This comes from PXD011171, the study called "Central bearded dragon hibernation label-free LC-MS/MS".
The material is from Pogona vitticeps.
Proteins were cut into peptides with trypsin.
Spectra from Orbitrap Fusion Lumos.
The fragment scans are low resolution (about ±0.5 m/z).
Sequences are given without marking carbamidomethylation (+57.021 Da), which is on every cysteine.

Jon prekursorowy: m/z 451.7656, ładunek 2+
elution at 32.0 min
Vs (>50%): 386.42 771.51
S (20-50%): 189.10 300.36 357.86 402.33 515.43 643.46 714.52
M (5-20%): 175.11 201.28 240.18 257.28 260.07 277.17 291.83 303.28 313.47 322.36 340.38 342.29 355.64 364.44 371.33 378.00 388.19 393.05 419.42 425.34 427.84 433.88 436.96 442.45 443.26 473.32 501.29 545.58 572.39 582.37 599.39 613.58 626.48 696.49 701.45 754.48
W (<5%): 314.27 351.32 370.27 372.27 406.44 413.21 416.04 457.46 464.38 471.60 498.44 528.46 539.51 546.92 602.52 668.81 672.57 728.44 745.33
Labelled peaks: 175.11 [y1 +R]; 303.28 [y2 +K]; 402.33 [y3 +V]; 515.43 [y4 +I]; 643.46 [y5 +Q]; 322.36 [y5^2+]; 714.52 [y6 +A]; 357.86 [y6^2+]; 771.51 [y7 +G]; 386.42 [y7^2+]; 189.10 [b2 +MG]; 260.07 [b3 +A]; 388.19 [b4 +Q]; 501.29 [b5 +I]; 728.44 [b7 +VK]; 498.44 [y4-NH3]; 626.48 [y5-NH3]; 696.49 [y6-H2O]; 754.48 [y7-NH3]; 370.27 [b4-H2O]; 582.37 [b6-H2O]; 473.32 [a5]; 572.39 [a6]
ID: MGAQIVKR (prob. 99%)
Modifications: none; Formula: C38H71N13O10S; Monoisotopic mass: 901.5168 Da; Precursor mass error: -0.1 ppm; From protein: Ankyrin-1 isoform X1 (ANK1, A0A6J0SM25); Position in protein: 1870-1877; Organism: Pogona vitticeps; Neutral mass: 901.517 Da; Order not fixed by the main ion series: none